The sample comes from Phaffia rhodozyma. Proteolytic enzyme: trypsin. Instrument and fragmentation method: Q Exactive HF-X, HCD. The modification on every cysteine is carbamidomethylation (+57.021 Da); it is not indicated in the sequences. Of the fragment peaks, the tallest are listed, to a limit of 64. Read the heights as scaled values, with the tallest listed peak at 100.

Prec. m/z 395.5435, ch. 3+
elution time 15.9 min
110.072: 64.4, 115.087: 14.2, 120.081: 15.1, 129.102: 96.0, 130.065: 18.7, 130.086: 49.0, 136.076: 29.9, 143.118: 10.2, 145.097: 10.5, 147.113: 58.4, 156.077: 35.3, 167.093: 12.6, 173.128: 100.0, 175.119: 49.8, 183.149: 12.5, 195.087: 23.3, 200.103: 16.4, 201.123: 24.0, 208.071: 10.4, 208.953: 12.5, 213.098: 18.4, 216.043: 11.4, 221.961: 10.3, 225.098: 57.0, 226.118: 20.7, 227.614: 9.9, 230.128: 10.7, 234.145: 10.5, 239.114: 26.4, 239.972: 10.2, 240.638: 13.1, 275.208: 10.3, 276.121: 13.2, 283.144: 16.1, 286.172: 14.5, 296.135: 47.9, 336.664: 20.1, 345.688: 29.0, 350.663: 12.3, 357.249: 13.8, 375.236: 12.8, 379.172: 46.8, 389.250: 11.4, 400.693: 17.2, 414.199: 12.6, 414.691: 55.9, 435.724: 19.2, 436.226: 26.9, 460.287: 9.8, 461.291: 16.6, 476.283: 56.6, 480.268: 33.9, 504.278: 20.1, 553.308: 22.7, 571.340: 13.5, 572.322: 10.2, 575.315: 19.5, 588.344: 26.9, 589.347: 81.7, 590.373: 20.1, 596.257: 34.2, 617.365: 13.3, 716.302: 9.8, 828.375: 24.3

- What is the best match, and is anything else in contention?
  SHAWNLSNKK, 99%

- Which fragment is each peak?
  129.102	y1-H2O
110.072	immonium H
147.113	y1
225.098	b2
476.283	y4
130.086	y1-NH3
296.135	b3
596.257	b5
389.250	y3
275.208	y2

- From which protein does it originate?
  Ubiquitin-conjugating enzyme E2 6 (A0A0F7ST71), residues 139 to 148.

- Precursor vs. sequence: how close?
  Referenced to the computed m/z of 395.5439, the error is -1.0 ppm.

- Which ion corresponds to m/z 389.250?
  Peak m/z 389.250 -> y3: the last 3 residues (NKK), charge 1+.

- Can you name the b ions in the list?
  b2, b3 and b5.